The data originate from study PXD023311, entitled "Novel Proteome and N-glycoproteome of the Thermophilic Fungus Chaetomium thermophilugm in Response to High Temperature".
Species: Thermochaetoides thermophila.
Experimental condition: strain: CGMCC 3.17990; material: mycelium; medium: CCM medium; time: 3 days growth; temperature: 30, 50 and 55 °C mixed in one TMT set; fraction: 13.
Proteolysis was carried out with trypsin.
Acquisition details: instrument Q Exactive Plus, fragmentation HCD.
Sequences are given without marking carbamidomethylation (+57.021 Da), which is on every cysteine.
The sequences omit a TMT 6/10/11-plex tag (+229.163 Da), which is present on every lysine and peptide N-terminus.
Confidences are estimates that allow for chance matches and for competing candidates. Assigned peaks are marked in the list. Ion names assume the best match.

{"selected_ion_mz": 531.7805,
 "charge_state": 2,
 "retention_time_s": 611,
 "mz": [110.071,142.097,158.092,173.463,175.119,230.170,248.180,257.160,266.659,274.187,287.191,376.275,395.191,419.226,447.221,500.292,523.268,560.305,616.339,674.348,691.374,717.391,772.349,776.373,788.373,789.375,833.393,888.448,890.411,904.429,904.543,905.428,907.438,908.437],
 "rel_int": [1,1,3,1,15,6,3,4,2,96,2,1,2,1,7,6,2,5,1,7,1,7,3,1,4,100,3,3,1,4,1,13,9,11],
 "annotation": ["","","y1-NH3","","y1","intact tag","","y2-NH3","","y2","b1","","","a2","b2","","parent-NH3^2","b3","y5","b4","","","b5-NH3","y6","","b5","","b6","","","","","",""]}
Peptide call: GCINDVR (99%)
Elemental formula: C40[13C]4H76N13[15N]O14S; Precursor error: -2.5 ppm; Intensity explained: 78%; Bonds covered: 6 of 6; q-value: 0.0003; Taxon: Chaetomium thermophilum; Neutral mass: 1061.546 Da